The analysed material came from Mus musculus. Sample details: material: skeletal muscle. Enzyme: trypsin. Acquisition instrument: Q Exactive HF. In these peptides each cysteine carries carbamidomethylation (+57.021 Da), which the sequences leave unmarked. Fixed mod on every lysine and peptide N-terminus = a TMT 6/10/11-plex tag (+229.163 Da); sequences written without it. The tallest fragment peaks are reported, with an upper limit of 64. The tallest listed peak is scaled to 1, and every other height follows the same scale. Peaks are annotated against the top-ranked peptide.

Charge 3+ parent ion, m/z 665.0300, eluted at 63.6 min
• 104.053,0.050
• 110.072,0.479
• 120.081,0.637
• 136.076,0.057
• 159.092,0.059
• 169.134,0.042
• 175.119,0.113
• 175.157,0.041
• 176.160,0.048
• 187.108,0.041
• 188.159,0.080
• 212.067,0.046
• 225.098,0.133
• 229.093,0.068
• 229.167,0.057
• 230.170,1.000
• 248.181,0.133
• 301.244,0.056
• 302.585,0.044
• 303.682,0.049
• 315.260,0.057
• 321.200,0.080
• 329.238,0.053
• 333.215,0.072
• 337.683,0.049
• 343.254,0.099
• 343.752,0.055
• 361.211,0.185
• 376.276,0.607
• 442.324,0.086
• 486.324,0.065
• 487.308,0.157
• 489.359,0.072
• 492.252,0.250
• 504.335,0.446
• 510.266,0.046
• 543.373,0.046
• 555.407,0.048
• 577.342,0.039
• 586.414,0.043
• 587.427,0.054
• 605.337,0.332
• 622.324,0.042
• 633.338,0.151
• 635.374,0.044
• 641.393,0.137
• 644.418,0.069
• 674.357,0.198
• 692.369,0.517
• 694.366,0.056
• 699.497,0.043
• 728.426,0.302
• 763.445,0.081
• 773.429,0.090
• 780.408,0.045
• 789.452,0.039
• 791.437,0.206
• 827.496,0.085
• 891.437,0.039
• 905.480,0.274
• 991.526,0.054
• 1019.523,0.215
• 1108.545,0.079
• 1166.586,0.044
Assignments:
| m/z | ion |
|---|---|
| 104.053 | Imm-M |
| 110.072 | Imm-H |
| 120.081 | Imm-F |
| 187.108 | internal SV |
| 225.098 | internal SH |
| 229.093 | internal NN |
| 230.170 | whole tag |
| 321.200 | y3++ |
| 333.215 | a1+ |
| 361.211 | b1+ |
| 376.276 | y1+ |
| 486.324 | y2-H2O+ |
| 487.308 | y2-NH3+ |
| 492.252 | b2+ |
| 504.335 | y2+ |
| 577.342 | a3+ |
| 605.337 | b3+ |
| 641.393 | y3+ |
| 674.357 | b4-H2O+ |
| 692.369 | b4+ |
| 728.426 | y4+ |
| 763.445 | a5+ |
| 773.429 | b5-H2O+ |
| 791.437 | b5+ |
| 827.496 | y5+ |
| 905.480 | b6+ |
| 991.526 | a7+ |
| 1019.523 | b7+ |
| 1166.586 | b8+ |
Interpretation: MMLSVNNFVSHQK, very high
Modifications: only the fixed ones
Elemental formula: C82[13C]8H147N21[15N]2O23S2
Precursor mass error: -0.4 ppm
Share of listed intensity explained: 76%
Bond coverage: 12 of 12
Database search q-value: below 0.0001
Source protein: Nebulin-related-anchoring protein (Nrap, Q80XB4)
Location: 38-50
Protein's organism: Mus musculus
Observed mass: 1992.068 Da